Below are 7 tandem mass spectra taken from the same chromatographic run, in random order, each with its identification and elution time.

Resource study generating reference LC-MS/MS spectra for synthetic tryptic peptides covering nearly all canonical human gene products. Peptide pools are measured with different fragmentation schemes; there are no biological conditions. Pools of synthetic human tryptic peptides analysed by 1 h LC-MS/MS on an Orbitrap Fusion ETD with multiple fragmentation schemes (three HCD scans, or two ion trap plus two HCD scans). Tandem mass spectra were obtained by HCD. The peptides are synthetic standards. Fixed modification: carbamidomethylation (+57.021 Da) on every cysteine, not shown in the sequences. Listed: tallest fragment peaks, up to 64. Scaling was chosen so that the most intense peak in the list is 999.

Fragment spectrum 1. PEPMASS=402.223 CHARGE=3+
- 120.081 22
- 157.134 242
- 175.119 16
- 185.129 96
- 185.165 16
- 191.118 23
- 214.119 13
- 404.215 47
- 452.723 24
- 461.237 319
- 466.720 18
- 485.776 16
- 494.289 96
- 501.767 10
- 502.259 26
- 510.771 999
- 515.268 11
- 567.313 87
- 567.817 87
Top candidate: ALVNFQSNRR (99%)
What each peak is:
  120.081 immonium F
  157.134 a2+
  175.119 y1+
  185.129 b2+
  214.119 int VN
  404.215 y6++
  452.723 y7-NH3++
  461.237 y7++
  501.767 y8-H2O++
  502.259 y8-NH3++
  510.771 y8++
  515.268 y4-NH3+
  567.313 y9++
  567.817 y9++ isotope
RT (min): 24.4

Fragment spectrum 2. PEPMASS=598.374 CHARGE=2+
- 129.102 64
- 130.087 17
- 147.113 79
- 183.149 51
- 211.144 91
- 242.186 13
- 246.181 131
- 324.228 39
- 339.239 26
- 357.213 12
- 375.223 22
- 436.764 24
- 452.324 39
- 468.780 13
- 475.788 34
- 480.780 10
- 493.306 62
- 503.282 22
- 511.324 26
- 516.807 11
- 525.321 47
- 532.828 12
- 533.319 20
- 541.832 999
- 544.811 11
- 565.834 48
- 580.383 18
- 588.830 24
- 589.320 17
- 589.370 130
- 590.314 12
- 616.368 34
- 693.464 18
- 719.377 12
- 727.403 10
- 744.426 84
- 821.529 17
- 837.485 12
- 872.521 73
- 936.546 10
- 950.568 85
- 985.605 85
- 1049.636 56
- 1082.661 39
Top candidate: IPLKQLQEVK (99%)
What each peak is:
  129.102 y1-H2O+
  130.087 y1-NH3+
  147.113 y1+
  183.149 a2+
  211.144 b2+
  242.186 int LK
  246.181 y2+
  324.228 b3+
  339.239 int PLK
  357.213 y3-H2O+
  375.223 y3+
  436.764 y7++
  452.324 b4+
  475.788 b8++
  493.306 y8++
  503.282 y4+
  516.807 b9-NH3++
  525.321 b9++
  532.828 y9-H2O++
  533.319 y9-NH3++
  541.832 y9++
  580.383 b5+
  589.370 parent-H2O++
  616.368 y5+
  693.464 b6+
  727.403 y6-NH3+
  744.426 y6+
  821.529 b7+
  872.521 y7+
  950.568 b8+
  985.605 y8+
  1049.636 b9+
  1082.661 y9+
RT (min): 27.8

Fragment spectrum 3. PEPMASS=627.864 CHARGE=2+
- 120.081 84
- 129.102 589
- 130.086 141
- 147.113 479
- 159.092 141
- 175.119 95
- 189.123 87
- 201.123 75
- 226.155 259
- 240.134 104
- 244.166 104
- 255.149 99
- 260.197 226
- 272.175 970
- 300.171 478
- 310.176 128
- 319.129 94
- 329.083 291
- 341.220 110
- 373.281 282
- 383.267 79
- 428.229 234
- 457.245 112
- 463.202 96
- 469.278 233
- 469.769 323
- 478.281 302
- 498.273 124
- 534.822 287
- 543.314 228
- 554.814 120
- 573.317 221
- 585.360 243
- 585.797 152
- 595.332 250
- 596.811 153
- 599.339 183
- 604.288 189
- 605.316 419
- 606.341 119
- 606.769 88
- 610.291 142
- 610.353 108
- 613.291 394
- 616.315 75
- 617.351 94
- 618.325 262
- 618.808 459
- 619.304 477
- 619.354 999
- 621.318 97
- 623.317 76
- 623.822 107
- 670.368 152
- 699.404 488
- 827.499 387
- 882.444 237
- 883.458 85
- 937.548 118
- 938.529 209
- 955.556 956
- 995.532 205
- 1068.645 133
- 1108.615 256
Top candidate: WIQKNPDLLK (99%)
What each peak is:
  129.102 y1-H2O+
  130.086 y1-NH3+
  147.113 y1+
  159.092 immonium W
  260.197 y2+
  272.175 a2+
  300.171 b2+
  373.281 y3+
  428.229 b3+
  469.278 y8-H2O++
  469.769 y8-NH3++
  478.281 y8++
  498.273 b8++
  534.822 y9++
  554.814 b9++
  585.360 y5+
  619.354 parent-NH3++
  670.368 b5+
  699.404 y6+
  827.499 y7+
  882.444 b7+
  937.548 y8-H2O+
  938.529 y8-NH3+
  955.556 y8+
  995.532 b8+
  1068.645 y9+
  1108.615 b9+
RT (min): 29.7

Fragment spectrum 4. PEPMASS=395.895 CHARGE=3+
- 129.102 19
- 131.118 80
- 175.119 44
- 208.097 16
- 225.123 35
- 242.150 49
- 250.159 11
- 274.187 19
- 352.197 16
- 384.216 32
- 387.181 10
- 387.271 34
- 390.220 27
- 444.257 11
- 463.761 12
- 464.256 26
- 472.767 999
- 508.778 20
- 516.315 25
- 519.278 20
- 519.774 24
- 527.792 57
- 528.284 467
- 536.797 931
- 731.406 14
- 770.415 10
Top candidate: LQGRSQELVR (99%)
What each peak is:
  175.119 y1+
  225.123 b2-NH3+
  242.150 b2+
  274.187 y2+
  387.271 y3+
  390.220 parent-NH3+++
  444.257 y7++
  463.761 y8-H2O++
  464.256 y8-NH3++
  472.767 y8++
  516.315 y4+
  527.792 y9-H2O++
  528.284 y9-NH3++
  536.797 y9++
  731.406 y6+
RT (min): 17.4

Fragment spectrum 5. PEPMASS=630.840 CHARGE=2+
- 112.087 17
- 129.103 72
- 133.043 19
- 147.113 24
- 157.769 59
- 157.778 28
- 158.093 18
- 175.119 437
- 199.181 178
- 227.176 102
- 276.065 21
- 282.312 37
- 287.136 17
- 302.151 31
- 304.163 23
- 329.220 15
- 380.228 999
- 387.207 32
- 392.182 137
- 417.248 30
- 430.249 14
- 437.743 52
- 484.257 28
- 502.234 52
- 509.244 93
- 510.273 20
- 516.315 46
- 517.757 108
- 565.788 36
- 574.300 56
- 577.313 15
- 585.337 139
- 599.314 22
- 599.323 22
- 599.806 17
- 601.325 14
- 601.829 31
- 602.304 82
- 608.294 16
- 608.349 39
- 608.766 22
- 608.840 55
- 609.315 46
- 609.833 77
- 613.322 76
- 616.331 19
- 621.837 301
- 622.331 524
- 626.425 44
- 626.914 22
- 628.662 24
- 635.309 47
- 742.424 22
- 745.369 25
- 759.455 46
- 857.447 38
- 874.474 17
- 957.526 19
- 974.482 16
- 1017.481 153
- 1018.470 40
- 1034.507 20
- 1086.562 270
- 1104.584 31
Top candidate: LICDSRVLER (99%)
What each peak is:
  112.087 immonium R-NH3
  133.043 immonium C(cam)
  158.093 y1-NH3+
  175.119 y1+
  199.181 a2+
  227.176 b2+
  276.065 int CD
  287.136 y2-NH3+
  304.163 y2+
  380.228 y6++
  387.207 b3+
  417.248 y3+
  437.743 y7++
  502.234 b4+
  509.244 y8-NH3++
  516.315 y4+
  517.757 y8++
  565.788 y9-NH3++
  574.300 y9++
  621.837 parent-H2O++
  622.331 parent-NH3++
  742.424 y6-NH3+
  745.369 b6+
  759.455 y6+
  857.447 y7-NH3+
  874.474 y7+
  957.526 b8+
  1017.481 y8-NH3+
  1034.507 y8+
  1086.562 b9+
RT (min): 25.6

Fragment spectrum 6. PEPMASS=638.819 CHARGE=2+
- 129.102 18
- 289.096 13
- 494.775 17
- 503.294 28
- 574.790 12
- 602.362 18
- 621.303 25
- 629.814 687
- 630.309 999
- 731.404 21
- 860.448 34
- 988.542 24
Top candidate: QCKEEVSIQR (99%)
What each peak is:
  289.096 b2+
  494.775 y8++
  503.294 y4+
  574.790 y9++
  602.362 y5+
  629.814 parent-H2O++
  630.309 parent-NH3++
  731.404 y6+
  860.448 y7+
  988.542 y8+
RT (min): 16.5

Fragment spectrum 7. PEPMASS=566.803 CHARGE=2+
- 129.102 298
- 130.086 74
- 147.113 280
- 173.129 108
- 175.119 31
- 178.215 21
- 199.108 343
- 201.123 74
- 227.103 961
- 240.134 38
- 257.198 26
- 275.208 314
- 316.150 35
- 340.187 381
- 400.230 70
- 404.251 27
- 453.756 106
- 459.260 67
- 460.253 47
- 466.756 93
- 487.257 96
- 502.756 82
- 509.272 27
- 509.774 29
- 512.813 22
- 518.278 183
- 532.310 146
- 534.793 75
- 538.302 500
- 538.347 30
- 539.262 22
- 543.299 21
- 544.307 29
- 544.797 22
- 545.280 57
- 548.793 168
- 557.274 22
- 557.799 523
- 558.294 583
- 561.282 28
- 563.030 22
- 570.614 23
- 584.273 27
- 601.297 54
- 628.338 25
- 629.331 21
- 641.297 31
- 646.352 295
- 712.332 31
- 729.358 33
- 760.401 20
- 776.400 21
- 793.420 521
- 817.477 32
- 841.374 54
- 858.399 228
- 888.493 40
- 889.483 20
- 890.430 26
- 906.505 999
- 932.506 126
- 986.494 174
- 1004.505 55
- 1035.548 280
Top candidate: PELFNGAEKK (99%)
What each peak is:
  129.102 y1-H2O+
  130.086 y1-NH3+
  147.113 y1+
  199.108 a2+
  227.103 b2+
  257.198 y2-H2O+
  275.208 y2+
  340.187 b3+
  404.251 y3+
  453.756 y8++
  459.260 a4+
  487.257 b4+
  509.272 y9-H2O++
  509.774 y9-H2O++ isotope
  518.278 y9++
  532.310 y5+
  557.799 parent-H2O++
  558.294 parent-NH3++
  584.273 b5-NH3+
  601.297 b5+
  628.338 y6-H2O+
  629.331 y6-NH3+
  641.297 b6-NH3+
  646.352 y6+
  712.332 b7-NH3+
  729.358 b7+
  776.400 y7-NH3+
  793.420 y7+
  841.374 b8-NH3+
  858.399 b8+
  888.493 y8-H2O+
  889.483 y8-NH3+
  906.505 y8+
  986.494 b9+
  1035.548 y9+
RT (min): 21.7